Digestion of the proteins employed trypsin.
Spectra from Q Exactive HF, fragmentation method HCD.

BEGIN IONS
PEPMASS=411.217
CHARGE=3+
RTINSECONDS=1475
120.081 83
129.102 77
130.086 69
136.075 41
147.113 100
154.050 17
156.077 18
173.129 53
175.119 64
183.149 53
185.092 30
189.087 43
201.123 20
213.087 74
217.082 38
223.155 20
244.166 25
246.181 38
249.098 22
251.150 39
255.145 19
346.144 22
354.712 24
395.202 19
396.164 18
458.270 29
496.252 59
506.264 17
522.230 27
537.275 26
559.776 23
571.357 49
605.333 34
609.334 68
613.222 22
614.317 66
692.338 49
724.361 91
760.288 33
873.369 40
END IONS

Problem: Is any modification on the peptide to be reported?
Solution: No, none to report.

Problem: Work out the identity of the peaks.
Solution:
147.11  y1
246.18  y2
559.78  y10 2+
201.12  b2
873.37  b8
129.10  y1-H2O
130.09  y1-NH3
173.13  a2
120.08  imm(F)

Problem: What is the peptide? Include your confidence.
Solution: ISSDGHEFIVK
ID confidence: firm